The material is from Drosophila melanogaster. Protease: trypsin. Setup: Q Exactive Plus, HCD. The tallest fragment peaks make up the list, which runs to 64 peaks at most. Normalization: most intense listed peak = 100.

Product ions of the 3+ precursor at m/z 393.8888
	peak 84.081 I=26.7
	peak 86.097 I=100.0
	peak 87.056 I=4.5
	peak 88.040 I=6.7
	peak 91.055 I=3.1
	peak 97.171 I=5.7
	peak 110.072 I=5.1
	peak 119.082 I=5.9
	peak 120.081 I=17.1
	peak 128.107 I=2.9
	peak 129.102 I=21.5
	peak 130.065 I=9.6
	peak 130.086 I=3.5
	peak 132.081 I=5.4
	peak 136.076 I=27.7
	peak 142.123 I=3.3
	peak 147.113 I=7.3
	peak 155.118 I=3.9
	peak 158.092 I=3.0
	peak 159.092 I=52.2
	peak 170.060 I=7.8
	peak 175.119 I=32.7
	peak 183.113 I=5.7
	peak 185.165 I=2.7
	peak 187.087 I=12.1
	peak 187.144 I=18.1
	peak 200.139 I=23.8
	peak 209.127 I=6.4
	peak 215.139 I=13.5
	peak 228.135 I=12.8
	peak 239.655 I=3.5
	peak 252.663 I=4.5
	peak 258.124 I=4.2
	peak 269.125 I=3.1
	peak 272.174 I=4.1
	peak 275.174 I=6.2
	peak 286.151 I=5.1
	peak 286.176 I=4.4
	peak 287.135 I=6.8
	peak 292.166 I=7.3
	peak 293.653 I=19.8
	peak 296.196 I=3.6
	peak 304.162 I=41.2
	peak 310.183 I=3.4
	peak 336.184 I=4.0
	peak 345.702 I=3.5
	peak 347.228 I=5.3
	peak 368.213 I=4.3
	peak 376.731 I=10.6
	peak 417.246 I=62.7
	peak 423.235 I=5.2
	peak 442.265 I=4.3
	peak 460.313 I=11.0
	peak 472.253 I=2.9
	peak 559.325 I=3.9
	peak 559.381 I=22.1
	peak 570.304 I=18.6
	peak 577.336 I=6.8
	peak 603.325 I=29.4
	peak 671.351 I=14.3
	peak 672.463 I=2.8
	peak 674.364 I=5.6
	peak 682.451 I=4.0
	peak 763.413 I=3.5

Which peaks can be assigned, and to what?
84.08 = immonium K-NH3, 86.10 = immonium L/I, 136.08 = immonium Y, 158.09 = y1-NH3+, 159.09 = immonium W, 175.12 = y1+, 187.14 = internal-TL-CO, 209.13 = y3++, 215.14 = internal-TL, 258.12 = internal-AW, 286.15 = y2-H2O+, 286.18 = internal-TLA, 287.14 = y2-NH3+, 292.17 = b2+, 293.65 = y4-NH3++, 304.16 = y2+, 417.25 = y3+, 472.25 = internal-TLAW, 559.33 = b5-H2O+, 577.34 = b5+, 603.33 = y4+, 674.36 = y5+, 763.41 = b6+

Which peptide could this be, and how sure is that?
1. YKTLAWIER (confidence 99%)

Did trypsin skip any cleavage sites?
1 skipped, after K2.

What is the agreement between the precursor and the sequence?
Referenced to the computed m/z of 393.8889, the error is -0.2 ppm.

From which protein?
Glucosidase II subunit alpha (GCS2alpha, Q7KMM4), residues 863 to 871.

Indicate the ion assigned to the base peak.
The peak at m/z 86.097 is the ion immonium L/I, which here means the immonium ion of leucine or isoleucine.